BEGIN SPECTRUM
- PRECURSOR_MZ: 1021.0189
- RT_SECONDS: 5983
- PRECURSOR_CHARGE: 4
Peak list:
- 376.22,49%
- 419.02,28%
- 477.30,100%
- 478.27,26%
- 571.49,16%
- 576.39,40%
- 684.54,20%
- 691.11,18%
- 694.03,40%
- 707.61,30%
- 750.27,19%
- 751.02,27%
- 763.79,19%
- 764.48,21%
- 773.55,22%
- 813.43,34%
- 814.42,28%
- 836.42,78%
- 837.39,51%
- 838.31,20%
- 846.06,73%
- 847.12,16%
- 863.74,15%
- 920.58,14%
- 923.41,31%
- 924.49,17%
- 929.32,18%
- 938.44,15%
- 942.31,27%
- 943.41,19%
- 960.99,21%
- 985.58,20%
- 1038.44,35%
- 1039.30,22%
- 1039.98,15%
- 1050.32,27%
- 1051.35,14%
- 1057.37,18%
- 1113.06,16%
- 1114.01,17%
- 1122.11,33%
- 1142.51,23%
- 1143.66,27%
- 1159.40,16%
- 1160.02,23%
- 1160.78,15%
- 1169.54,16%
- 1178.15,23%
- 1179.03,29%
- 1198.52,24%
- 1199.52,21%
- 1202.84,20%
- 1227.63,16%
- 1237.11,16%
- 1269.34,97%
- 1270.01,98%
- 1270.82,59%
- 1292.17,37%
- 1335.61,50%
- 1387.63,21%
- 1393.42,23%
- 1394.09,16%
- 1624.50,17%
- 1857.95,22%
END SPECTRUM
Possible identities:
1) [TMT6plex]-IIDLEEAEDEIEDIQQEITVLSQC[Carbamidomethyl]DSPYVTK[TMT6plex] [99%]
Modified residues: a TMT 6/10/11-plex tag on the N-terminus, carbamidomethylation on C24 and a TMT 6/10/11-plex tag on K31
Calculated monoisotopic mass: 4080.0390 Da
Mass error: +1.8 ppm
Intensity explained: 41%
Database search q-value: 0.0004
Source protein: Serine/threonine-protein kinase 24 (STK24, Q9Y6E0)
Location: 66-96
Protein's organism: Homo sapiens
Neutral mass: 4080.046 Da
Peak annotations: 477.30 y2, 1269.34 b20-H2O²⁺, 836.42 y5, 837.39 y5 13C, 376.22 y1, 694.03 b10²⁺, 576.39 y3, 1038.44 y7, 813.43 b5, 923.41 y6, 478.27 y2 13C, 1198.52 y8, 1142.51 b8, 1178.15 b18²⁺, 1039.30 y7 13C, 1199.52 y8 13C, 763.79 y11²⁺, 1057.37 b16²⁺, 1113.06 y17²⁺, 1039.98 y16-H2O²⁺, 920.58 y14²⁺

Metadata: The origin of the sample is Homo sapiens. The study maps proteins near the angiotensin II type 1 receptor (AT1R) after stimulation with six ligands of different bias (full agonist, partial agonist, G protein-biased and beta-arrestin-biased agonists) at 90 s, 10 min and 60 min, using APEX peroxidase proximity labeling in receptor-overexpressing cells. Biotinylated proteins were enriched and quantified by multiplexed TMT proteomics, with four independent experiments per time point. Protein cleavage by trypsin. The experiment used CID for fragmentation. Expect fragment mass errors of up to 0.5 m/z.